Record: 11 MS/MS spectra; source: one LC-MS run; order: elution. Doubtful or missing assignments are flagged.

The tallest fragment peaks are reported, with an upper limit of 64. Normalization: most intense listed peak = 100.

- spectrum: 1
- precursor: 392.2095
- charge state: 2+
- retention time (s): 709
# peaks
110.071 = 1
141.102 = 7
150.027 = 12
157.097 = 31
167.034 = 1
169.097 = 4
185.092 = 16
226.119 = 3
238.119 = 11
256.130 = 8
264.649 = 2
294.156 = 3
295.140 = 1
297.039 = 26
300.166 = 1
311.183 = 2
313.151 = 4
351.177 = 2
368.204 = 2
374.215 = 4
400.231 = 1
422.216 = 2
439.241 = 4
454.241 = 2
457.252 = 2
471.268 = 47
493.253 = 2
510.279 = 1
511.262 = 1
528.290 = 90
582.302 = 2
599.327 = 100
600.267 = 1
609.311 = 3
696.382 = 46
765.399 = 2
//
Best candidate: SPAGPARQ (prob. 60%) or SPAGPGRAA (prob. 30%)
The evidence is split between these peptides.
Neutral mass: 782.404 Da
Assignments (best match): 599.327 y6+, 528.290 y5+, 471.268 y4+, 696.382 y7+, 157.097 a2+, 185.092 b2+, 238.119 b3-H2O+, 256.130 b3+, 141.102 internal PA-CO, 169.097 internal PA, 313.151 b4+, 374.215 y3+, 226.119 internal PAG, 264.649 y5++, 454.241 y4-NH3+, 582.302 y6-NH3+, 300.166 y6++, 511.262 y5-NH3+, 295.140 b4-H2O+

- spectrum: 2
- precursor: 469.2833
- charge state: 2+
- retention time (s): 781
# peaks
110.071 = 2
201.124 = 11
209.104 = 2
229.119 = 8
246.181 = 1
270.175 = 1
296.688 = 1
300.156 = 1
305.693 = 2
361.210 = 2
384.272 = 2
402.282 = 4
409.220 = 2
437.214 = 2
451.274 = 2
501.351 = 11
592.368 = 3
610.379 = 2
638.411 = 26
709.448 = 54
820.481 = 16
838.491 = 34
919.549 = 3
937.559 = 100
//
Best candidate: VEAHVRKV (prob. 99%)
PTMs: none; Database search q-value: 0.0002; Neutral mass: 936.552 Da
Assignments: 937.559 precursor+, 709.448 y6+, 838.491 y7+, 638.411 y5+, 820.481 b7+, 201.124 a2+, 501.351 y4+, 229.119 b2+, 402.282 y3+, 209.104 internal AH, 437.214 b4+, 409.220 a4+, 384.272 y3-H2O+, 110.071 imm(H), 300.156 b3+, 246.181 y2+

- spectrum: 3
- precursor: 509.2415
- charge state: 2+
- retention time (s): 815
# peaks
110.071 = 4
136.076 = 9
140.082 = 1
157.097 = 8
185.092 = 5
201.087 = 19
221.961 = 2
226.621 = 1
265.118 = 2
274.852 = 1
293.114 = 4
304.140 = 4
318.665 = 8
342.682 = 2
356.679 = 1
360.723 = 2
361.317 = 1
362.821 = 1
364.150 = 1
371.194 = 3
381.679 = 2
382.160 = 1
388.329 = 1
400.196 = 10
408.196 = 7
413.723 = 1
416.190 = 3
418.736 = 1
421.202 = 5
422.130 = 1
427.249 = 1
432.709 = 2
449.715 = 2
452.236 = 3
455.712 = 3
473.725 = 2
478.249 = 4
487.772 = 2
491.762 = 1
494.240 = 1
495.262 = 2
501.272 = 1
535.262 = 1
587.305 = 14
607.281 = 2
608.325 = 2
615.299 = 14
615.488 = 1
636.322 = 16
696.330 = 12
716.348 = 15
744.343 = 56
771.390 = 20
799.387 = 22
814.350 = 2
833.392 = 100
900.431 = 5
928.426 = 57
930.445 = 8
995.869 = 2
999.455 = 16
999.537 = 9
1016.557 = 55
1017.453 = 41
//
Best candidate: SPHRSAYEA (prob. 99%)
PTMs: none; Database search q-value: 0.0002; Neutral mass: 1016.468 Da
Assignments: 833.392 y7+, 928.426 b8+, 799.387 b7+, 771.390 a7+, 201.087 y2-H2O+, 636.322 b6+, 696.330 y6+, 400.196 b7++, 136.076 imm(Y), 157.097 a2+, 318.665 b6++, 930.445 y8+, 408.196 y7-H2O++, 900.431 a8+, 185.092 b2+, 293.114 internal YE, 478.249 b4+, 304.140 b3-H2O+, 110.071 imm(H), 455.712 b8-H2O++, 452.236 internal HRSA, 608.325 a6+, 265.118 internal YE-CO, 364.150 y3-H2O+, 382.160 y3+

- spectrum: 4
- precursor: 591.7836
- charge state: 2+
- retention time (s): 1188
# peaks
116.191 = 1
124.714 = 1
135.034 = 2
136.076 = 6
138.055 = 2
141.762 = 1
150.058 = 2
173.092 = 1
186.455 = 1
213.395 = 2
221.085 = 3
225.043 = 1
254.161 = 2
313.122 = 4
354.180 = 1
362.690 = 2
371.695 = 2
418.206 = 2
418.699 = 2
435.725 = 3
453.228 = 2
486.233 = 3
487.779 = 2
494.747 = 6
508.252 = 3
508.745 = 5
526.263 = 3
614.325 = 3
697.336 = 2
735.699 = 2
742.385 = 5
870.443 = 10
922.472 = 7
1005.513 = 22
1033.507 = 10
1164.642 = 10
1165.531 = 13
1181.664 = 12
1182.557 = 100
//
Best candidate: AEREKQQYM (prob. 99%)
PTMs: none; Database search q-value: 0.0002; Neutral mass: 1181.553 Da
Assignments: 1182.557 precursor+, 1005.513 a8+, 1033.507 b8+, 870.443 b7+, 136.076 imm(Y), 742.385 b6+, 508.745 b8-NH3++, 313.122 y2+, 614.325 b5+, 508.252 b8-H2O++, 486.233 b4+, 435.725 b7++, 150.058 y1+, 697.336 y5+, 362.690 b6-H2O++, 371.695 b6++, 173.092 a2+

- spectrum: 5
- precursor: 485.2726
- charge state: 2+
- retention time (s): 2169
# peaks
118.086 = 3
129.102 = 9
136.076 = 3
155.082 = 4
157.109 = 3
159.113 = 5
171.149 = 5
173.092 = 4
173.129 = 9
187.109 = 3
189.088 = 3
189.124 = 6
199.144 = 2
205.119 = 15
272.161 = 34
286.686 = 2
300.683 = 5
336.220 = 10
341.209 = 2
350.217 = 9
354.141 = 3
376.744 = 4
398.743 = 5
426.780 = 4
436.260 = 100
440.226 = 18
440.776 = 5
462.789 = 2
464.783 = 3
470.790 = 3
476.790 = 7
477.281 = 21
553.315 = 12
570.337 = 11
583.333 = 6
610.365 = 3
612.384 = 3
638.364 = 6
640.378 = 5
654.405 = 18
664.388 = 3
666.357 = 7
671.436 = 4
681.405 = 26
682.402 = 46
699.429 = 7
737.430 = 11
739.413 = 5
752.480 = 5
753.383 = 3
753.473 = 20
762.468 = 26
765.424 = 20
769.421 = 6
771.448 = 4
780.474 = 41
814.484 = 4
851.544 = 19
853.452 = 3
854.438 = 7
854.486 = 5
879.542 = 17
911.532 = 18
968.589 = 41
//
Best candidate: SEHKALVSV (prob. 90%)
PTMs: none; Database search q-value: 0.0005; Neutral mass: 968.531 Da
Assignments: 765.424 b7+, 205.119 y2+, 737.430 a7+, 666.357 b6+, 638.364 a6+, 189.088 a2+, 118.086 y1+, 187.109 y2-H2O+, 354.141 b3+
Another precursor seems to contribute: RPADIKVVA, 2+, precursor 484.80. Ions: 189.124 y2+, 440.226 b4+, 681.405 b6+, 780.474 b7+, 879.542 b8+

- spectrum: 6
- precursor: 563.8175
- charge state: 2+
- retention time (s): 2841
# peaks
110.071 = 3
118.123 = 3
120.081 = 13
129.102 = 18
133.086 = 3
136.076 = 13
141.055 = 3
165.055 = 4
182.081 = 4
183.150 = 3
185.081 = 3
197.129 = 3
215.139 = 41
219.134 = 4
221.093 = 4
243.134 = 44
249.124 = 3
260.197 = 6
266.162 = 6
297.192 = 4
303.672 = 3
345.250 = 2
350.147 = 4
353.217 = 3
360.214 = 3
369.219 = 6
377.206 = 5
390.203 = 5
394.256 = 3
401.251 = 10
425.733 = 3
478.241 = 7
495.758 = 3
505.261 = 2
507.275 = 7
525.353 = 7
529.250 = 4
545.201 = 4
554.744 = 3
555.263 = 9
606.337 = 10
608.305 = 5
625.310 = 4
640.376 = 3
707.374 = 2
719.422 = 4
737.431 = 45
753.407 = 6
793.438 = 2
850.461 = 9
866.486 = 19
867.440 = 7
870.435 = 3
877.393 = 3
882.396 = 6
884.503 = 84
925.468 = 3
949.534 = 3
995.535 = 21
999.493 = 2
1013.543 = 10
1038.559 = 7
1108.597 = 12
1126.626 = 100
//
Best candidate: LEFPDHKKI (prob. 99%)
PTMs: none; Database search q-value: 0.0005; Neutral mass: 1125.620 Da
Assignments: 1126.626 precursor+, 884.503 y7+, 737.431 y6+, 243.134 b2+, 215.139 a2+, 995.535 b8+, 866.486 y7-H2O+, 120.081 imm(F), 1013.543 y8+, 606.337 internal PDHKK, 478.241 internal PDHK, 507.275 y8++, 867.440 b7+, 525.353 y4+, 260.197 y2+, 266.162 internal HK, 369.219 y6++, 390.203 b3+, 719.422 y6-H2O+, 350.147 internal PDH, 394.256 internal HKK, 360.214 y6-H2O++, 110.071 imm(H), 640.376 y5+

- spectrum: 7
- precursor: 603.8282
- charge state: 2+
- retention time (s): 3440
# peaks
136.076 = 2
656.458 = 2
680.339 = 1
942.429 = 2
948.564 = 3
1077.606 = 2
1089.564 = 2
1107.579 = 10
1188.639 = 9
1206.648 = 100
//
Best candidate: EEYERRLLV (prob. 90%)
PTMs: none; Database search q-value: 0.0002; Neutral mass: 1205.642 Da
Assignments: 1206.648 precursor+, 948.564 y7+, 656.458 y5+, 136.076 imm(Y), 1077.606 y8+, 1089.564 b8+

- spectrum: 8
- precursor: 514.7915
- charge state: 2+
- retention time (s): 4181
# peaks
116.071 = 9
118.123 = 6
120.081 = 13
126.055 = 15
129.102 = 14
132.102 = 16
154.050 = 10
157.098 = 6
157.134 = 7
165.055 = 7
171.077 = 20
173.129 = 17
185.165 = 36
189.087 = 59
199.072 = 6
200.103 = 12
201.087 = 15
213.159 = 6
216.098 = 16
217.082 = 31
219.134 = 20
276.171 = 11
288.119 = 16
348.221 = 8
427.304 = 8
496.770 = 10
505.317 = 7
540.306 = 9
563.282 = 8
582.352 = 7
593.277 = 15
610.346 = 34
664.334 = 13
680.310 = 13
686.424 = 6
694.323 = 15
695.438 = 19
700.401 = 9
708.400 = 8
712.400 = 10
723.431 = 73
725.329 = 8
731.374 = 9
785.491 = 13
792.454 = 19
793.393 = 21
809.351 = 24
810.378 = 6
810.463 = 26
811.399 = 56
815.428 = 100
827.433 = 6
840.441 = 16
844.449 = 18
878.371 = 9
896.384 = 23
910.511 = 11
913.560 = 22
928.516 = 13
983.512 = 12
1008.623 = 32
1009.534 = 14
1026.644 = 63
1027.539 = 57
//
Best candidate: DTLNRIPSL (prob. 90%)
PTMs: none; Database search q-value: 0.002; Neutral mass: 1027.568 Da
Assignments: 189.087 a2+, 217.082 b2+, 219.134 y2+, 132.102 y1+, 199.072 b2-H2O+
Another precursor seems to contribute: SEFKAMDSI, 2+, precursor 514.24. Ions: 563.282 b5+, 664.334 y6+, 694.323 b6+, 809.351 b7+, 811.399 y7+, 896.384 b8+

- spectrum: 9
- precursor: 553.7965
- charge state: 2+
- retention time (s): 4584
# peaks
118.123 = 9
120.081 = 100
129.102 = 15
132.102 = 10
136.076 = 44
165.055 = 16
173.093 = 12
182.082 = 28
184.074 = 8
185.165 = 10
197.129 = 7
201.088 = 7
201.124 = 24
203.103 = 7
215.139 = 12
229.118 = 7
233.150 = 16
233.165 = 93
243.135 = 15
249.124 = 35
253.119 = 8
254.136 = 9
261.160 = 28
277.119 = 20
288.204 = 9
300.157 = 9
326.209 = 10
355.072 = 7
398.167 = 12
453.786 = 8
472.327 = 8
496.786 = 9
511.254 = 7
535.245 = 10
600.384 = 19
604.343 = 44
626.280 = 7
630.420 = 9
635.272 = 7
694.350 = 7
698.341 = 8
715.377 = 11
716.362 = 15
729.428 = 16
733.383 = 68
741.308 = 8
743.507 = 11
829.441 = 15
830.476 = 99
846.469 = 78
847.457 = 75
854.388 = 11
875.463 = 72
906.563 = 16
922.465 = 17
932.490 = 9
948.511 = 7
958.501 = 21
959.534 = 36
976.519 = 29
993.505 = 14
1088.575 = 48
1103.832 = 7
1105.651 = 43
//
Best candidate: FETEQALRL (prob. 99%)
PTMs: none; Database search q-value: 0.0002; Neutral mass: 1105.578 Da
Assignments: 120.081 imm(F), 830.476 y7+, 249.124 a2+, 277.119 b2+, 600.384 y5+, 729.428 y6+, 132.102 y1+, 288.204 y2+, 472.327 y4+, 635.272 b5+

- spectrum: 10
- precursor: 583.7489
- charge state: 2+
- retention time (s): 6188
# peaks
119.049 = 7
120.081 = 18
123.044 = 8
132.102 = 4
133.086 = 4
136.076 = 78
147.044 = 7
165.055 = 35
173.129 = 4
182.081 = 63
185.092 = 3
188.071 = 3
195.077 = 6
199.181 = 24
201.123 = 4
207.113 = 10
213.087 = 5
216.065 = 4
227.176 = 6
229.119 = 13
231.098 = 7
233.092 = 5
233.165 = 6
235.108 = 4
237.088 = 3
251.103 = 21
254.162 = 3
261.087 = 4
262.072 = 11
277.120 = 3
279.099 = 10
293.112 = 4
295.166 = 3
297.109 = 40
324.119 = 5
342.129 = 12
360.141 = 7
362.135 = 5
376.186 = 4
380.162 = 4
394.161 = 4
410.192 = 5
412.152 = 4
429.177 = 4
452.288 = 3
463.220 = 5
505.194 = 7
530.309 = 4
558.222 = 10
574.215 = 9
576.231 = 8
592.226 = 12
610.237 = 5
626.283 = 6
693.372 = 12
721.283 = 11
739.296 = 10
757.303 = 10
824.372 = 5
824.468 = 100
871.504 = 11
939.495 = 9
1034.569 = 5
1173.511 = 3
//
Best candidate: ETEYSFLDY (prob. 99%)
PTMs: none; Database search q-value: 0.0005; Neutral mass: 1165.483 Da
Assignments: 136.076 imm(Y), 182.081 y1+, 297.109 y2+, 251.103 internal YS, 120.081 imm(F), 229.119 internal LD, 342.129 b3-H2O+, 592.226 b5-H2O+, 739.296 b6-H2O+, 757.303 b6+, 207.113 internal SF-CO, 279.099 y2-H2O+, 231.098 b2+, 360.141 b3+, 505.194 b4-H2O+, 626.283 y5-H2O+, 410.192 y3+, 213.087 b2-H2O+, 233.092 internal YS-H2O, 610.237 b5+, 463.220 internal SFLD, 293.112 internal EY, 394.161 internal TEY, 201.123 internal LD-CO, 376.186 internal FLD, 235.108 internal SF

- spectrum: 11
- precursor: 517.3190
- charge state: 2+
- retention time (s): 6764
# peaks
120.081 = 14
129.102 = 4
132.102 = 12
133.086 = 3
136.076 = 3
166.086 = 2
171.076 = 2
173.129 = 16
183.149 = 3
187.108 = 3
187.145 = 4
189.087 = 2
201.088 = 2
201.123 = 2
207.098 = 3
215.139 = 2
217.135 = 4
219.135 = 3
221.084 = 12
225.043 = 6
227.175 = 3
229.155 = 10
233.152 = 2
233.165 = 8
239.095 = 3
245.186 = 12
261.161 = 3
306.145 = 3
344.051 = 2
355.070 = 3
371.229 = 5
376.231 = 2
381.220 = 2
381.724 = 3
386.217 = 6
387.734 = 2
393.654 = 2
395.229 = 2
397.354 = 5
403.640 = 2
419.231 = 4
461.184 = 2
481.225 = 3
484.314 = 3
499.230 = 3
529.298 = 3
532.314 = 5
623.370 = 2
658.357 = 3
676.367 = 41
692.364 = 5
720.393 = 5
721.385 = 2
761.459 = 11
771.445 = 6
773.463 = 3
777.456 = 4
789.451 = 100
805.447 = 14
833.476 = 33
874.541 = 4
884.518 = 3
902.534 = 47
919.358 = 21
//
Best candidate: KEITGFLLI (prob. 99%)
PTMs: none; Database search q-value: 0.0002; Neutral mass: 1032.623 Da
Assignments: 789.451 b7+, 902.534 b8+, 676.367 b6+, 120.081 imm(F), 132.102 y1+, 245.186 y2+, 761.459 a7+, 233.165 internal FL-CO, 771.445 b7-H2O+, 371.229 b3+, 187.145 internal IT-CO, 419.231 internal ITGF, 874.541 a8+, 884.518 b8-H2O+, 261.161 internal FL, 529.298 b5+, 306.145 internal TGF, 227.175 y2-H2O+, 658.357 b6-H2O+, 215.139 internal IT, 395.229 b7++

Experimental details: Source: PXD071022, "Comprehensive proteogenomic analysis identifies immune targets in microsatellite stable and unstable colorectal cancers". Organism of origin: Homo sapiens. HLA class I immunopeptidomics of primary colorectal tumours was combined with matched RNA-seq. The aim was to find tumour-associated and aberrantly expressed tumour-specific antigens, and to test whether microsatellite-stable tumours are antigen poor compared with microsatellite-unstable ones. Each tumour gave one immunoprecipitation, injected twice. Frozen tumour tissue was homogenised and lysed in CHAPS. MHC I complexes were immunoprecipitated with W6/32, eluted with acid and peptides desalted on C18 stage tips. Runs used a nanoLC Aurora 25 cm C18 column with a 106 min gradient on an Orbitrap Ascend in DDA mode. Conditions of this sample: material: primary tumor tissue (large intestine); clinical group: mucinous adenocarcinoma; extract: HLA class I peptides (W6/32 immunoprecipitation). Sample preparation did not include digestion with a protease. These spectra were measured on Orbitrap Ascend.